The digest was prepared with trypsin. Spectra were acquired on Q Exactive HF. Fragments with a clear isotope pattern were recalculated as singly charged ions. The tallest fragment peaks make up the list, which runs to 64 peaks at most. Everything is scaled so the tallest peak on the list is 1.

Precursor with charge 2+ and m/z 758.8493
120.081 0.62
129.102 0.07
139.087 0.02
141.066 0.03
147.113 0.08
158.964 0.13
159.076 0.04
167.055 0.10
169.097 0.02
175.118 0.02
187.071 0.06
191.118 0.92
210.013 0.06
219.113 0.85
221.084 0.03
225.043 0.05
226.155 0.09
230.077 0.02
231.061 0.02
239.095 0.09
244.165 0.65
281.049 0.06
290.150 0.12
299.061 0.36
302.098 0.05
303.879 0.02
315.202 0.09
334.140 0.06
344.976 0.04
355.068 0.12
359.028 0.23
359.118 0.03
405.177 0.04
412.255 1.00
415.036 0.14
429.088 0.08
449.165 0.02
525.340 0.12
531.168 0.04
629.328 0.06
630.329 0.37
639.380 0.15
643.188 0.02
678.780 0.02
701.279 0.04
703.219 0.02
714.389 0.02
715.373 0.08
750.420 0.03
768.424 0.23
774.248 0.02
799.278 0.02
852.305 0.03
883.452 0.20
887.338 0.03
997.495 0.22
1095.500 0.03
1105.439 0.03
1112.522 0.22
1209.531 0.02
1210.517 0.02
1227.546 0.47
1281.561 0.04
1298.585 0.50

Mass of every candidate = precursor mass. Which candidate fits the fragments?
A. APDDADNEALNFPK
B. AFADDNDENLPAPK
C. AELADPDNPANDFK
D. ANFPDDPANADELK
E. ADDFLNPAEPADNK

Result: B, AFADDNDENLPAPK. Matching b and y ions: 3 for A, 16 for B, 1 for C, 1 for D and 4 for E.

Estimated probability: 99%
Assigned peaks:
Imm-F: 120.081
y1-H2O: 129.102
y1: 147.113
internal-AD-CO: 159.076
internal-PA: 169.097
internal-AD: 187.071
a2: 191.118
b2: 219.113
y2-H2O: 226.155
internal-DN: 230.077
internal-DD: 231.061
y2: 244.165
b3: 290.150
internal-ADD: 302.098
y3: 315.202
internal-FAD: 334.140
internal-NDE: 359.118
b4: 405.177
y4: 412.255
internal-FADD: 449.165
y5: 525.340
y6: 639.380
y7-H2O: 750.420
y7: 768.424
y8: 883.452
y9: 997.495
y10-NH3: 1095.500
b10: 1105.439
y10: 1112.522
y11-H2O: 1209.531
y11-NH3: 1210.517
y11: 1227.546
y12-NH3: 1281.561
y12: 1298.585